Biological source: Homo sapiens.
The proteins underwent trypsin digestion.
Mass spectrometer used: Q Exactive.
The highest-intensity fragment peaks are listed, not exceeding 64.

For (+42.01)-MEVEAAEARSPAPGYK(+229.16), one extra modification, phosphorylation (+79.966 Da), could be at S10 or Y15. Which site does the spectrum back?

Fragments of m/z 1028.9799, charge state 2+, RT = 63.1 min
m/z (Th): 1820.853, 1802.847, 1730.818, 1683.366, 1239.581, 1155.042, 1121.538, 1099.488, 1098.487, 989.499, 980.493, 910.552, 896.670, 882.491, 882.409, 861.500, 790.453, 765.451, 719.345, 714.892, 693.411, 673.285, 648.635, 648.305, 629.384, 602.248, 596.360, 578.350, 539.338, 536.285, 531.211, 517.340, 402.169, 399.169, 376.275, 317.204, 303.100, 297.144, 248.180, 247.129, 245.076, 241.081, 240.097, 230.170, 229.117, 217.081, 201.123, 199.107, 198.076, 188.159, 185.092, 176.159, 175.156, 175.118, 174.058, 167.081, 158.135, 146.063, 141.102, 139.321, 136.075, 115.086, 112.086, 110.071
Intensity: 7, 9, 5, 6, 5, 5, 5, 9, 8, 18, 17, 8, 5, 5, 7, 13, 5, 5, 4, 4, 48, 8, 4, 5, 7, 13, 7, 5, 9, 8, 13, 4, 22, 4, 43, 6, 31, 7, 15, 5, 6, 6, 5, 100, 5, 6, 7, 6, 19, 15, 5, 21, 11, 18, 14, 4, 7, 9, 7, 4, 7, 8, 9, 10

Modified at S10: (+42.01)-MEVEAAEARS(+79.97)PAPGYK(+229.16). The fragment evidence, y2 at 539.338, y4 at 693.411 and y6 at 861.500, agrees with S10 but not with Y15.

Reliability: 0.99
Interpreted peaks: 376.275 -> y1; 539.338 -> y2; 596.360 -> y3; 693.411 -> y4; 861.500 -> y6; 174.058 -> b1; 303.100 -> b2; 402.169 -> b3; 531.211 -> b4; 602.248 -> b5; 673.285 -> b6; 578.350 -> y3-H2O; 714.892 -> y12-H3PO4++; 1098.487 -> b10-H3PO4; 146.063 -> a1; 112.086 -> immonium R-NH3; 136.075 -> immonium Y; 230.170 -> cleaved tag; 1099.488 -> b10-H3PO4 isotope